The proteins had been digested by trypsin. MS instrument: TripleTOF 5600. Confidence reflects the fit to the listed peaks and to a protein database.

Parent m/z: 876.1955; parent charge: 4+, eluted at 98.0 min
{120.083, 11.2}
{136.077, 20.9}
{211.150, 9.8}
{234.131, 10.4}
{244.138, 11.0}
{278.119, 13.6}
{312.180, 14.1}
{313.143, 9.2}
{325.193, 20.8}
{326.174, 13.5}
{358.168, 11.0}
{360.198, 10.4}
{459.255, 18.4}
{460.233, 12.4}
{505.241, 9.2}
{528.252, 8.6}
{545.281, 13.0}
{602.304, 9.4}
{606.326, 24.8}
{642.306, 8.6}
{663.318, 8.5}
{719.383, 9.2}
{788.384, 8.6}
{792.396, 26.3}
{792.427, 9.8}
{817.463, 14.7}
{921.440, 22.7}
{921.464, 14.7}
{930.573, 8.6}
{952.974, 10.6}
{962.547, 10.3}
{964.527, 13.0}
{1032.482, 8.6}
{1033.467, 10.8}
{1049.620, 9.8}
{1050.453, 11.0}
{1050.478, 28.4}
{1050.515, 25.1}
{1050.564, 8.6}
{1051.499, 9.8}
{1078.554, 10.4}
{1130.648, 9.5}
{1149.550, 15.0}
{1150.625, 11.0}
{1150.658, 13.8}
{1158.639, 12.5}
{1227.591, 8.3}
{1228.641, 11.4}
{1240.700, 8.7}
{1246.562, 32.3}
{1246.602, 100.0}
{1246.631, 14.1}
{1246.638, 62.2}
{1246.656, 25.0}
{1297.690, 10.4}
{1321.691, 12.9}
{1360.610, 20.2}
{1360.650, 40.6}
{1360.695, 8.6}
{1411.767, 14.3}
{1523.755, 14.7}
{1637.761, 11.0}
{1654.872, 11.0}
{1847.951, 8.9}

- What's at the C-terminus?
  Arginine [R].

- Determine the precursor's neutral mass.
  3500.753 Da, from (m/z − 1.00728) × 4.

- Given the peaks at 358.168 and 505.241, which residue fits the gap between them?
  With a residue mass of 147.068, phenylalanine (F) matches the gap of 147.073.

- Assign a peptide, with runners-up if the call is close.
  - SGVNFTSIRPVYIYGPLNYNPVEEWFFHR	near certain, 99%

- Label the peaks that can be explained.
  312.18 -> y2; 459.26 -> y3; 606.33 -> y4; 792.40 -> y5; 921.44 -> y6; 1050.48 -> y7; 1149.55 -> y8; 1246.60 -> y9; 1360.65 -> y10; 1637.76 -> y12; 952.97 -> y15(2+); 358.17 -> b4; 505.24 -> b5; 1158.64 -> b11; 1321.69 -> b12; 1654.87 -> b15; 1032.48 -> y7-H2O; 1033.47 -> y7-NH3; 788.38 -> b8-H2O; 1847.95 -> b17-NH3; 326.17 -> internal-PVE; 120.08 -> imm. F; 136.08 -> imm. Y

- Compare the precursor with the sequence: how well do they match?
  theoretical_mz=876.1899; error=+6.4 ppm.